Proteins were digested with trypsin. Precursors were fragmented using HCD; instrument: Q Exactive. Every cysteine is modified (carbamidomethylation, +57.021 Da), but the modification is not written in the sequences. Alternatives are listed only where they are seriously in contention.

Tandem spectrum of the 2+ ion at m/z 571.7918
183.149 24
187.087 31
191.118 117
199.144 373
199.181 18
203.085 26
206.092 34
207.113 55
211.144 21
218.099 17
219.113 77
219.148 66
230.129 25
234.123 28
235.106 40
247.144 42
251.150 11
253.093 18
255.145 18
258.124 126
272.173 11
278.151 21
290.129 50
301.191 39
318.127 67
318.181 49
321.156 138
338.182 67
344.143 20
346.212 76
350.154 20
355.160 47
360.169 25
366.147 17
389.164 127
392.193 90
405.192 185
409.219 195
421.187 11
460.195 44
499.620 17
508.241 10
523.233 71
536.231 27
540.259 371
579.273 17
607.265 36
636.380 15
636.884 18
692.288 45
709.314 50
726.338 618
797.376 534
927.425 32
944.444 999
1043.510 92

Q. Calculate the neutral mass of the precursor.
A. Neutral mass = 2 × (m/z − 1.00728) = 1141.569 Da.

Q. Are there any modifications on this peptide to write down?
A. Modifications to report: none.

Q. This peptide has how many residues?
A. Length: 9 residues.

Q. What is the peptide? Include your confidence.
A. VVFAWMAYR
Match confidence: 90%
Alternatives: none

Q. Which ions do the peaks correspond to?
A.
mz,ion
338.18,y2
409.22,y3
540.26,y4
726.34,y5
797.38,y6
944.44,y7
1043.51,y8
199.14,b2
346.21,b3
321.16,y2-NH3
392.19,y3-NH3
523.23,y4-NH3
709.31,y5-NH3
355.16,y5-NH3++
927.43,y7-NH3
191.12,int(FA-CO)
203.09,int(MA)
207.11,int(AY-CO)
219.11,int(FA)
219.15,int(VF-CO)
230.13,int(AW-CO)
235.11,int(AY)
247.14,int(VF)
258.12,int(AW)
290.13,int(WM-CO)
318.13,int(WM)
318.18,int(VFA)
366.15,int(MAY)
389.16,int(AWM)
405.19,int(FAW)
536.23,int(FAWM)

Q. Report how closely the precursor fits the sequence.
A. The mass error is -4.6 ppm, as the calculated m/z is 571.7944.

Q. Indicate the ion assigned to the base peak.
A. The ion y7 gives the peak at m/z 944.444; it corresponds to the last 7 residues (FAWMAYR), charge 1+.